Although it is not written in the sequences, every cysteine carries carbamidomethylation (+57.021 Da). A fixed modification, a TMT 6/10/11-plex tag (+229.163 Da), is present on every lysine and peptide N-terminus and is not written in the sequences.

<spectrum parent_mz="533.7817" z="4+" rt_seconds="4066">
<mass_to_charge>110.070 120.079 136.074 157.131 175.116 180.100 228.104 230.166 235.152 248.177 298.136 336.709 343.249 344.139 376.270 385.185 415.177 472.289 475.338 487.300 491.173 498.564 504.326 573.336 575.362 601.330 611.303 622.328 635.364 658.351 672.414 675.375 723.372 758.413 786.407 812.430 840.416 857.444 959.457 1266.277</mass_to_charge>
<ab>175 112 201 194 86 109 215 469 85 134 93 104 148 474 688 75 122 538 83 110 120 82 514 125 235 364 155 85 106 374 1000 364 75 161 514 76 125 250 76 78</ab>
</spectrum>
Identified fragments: 376.27 (y1+ +K) | 504.33 (y2+ +Q) | 575.36 (y3+ +A) | 672.41 (y4+ +P) | 336.71 (y4++) | 343.25 (b1+ +L) | 472.29 (b2+ +E) | 601.33 (b3+ +Q[Deamidated]) | 658.35 (b4+ +G) | 786.41 (b5+ +Q) | 857.44 (b6+ +A) | 487.30 (y2-NH3+) | 840.42 (b6-NH3+) | 573.34 (a3+) | 758.41 (a5+) | 344.14 (internal IDD) | 415.18 (internal AIDD) | 491.17 (internal DDLM[Oxidation]) | 230.17 (cleaved tag)
Interpretation: LEQ[Deamidated]GQAIDDLM[Oxidation]PAQK, probability 0.99
Mods: deamidation on Q3 and oxidation on M11; Calculated mass: 2131.1237 Da; Error: -12.2 ppm; Cleavages seen: 10 of 14; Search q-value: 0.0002; Taxon: Mus musculus; Order not fixed by the main ion series: I7-M11

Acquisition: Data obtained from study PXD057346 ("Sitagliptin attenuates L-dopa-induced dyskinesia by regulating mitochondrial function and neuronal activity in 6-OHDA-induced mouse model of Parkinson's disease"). Species: Mus musculus. Experimental condition: run type: fraction series; material: striatum; mixed conditions: vehicle + L-dopa and sitagliptin + L-dopa; fraction: fraction 05. The protein sample was treated with trypsin for digestion. Fragmentation: HCD; instrument: Orbitrap Exploris 240.